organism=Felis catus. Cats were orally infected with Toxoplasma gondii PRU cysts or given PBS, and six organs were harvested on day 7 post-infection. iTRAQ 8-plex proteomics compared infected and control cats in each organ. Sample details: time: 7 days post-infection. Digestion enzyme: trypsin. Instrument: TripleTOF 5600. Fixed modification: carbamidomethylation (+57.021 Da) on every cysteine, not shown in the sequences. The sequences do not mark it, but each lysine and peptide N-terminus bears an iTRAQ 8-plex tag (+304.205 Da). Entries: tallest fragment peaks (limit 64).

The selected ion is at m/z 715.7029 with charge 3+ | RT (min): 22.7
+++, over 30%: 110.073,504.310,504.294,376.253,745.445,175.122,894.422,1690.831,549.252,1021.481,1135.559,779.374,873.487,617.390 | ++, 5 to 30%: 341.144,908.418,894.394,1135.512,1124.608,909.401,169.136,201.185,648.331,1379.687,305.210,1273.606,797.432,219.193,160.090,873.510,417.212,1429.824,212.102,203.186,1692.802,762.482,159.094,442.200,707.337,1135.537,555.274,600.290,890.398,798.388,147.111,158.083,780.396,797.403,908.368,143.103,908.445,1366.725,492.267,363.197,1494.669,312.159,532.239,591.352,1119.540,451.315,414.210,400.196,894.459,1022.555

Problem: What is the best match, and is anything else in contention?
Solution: AQLQQHNLEMVGESTR
Posterior probability: 99%

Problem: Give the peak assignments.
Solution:
m/z 110.073: immonium H
m/z 175.122: y1
m/z 305.210: intact tag
m/z 363.197: y3
m/z 376.253: b1
m/z 504.310: b2
m/z 532.239: y5-17
m/z 617.390: b3
m/z 648.331: y6
m/z 745.445: b4
m/z 779.374: y7
m/z 873.510: b5
m/z 890.398: y8-18
m/z 908.418: y8
m/z 1021.481: y9
m/z 1124.608: b7
m/z 1135.537: y10
m/z 1366.725: b9

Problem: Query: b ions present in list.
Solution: b1, b2, b3, b4, b5, b7 and b9.

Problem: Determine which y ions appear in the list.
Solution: y1, y3, y6, y7, y8, y9 and y10.

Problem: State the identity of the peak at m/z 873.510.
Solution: m/z 873.510 is labelled b5, which refers to the first 5 residues (AQLQQ), charge 1+.

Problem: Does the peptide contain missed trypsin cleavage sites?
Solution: Count: 0.